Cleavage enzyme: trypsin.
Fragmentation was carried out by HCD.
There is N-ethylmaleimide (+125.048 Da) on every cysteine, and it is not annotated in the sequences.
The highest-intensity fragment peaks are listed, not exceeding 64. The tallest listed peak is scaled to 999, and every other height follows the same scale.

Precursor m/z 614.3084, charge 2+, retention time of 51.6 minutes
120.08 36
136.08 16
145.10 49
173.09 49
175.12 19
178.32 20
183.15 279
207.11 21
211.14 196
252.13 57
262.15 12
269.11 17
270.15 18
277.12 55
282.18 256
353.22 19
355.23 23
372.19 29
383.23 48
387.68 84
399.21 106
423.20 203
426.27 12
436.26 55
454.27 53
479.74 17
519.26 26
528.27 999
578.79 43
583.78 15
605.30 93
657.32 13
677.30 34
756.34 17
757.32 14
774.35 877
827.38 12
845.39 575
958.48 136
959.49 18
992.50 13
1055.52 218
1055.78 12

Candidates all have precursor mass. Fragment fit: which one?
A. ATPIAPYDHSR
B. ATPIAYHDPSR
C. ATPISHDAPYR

A fits best. b and y ions matched: 17 for A, 15 for B and 11 for C.

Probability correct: 99%
Labelled peaks: {"y1+ +R": 175.12, "y2+ +S": 262.15, "y3+ +H": 399.21, "y5+ +YD": 677.30, "y6+ +P": 774.35, "y6++": 387.68, "y7+ +A": 845.39, "y7++": 423.20, "y8+ +I": 958.48, "y8++": 479.74, "y9+ +P": 1055.52, "y9++": 528.27, "y10++ +T": 578.79, "b2+ +AT": 173.09, "b3+ +P": 270.15, "b4+ +I": 383.23, "b5+ +A": 454.27, "y6-H2O+": 756.34, "y6-NH3+": 757.32, "y7-H2O+": 827.38, "y9-H2O++": 519.26, "b3-H2O+": 252.13, "b5-H2O+": 436.26, "a2+": 145.10, "a4+": 355.23, "a5+": 426.27, "p-H2O++": 605.30, "int. PI-CO": 183.15, "int. PI": 211.14, "int. PIA": 282.18, "int. PIAPYD": 657.32, "imm(Y)": 136.08}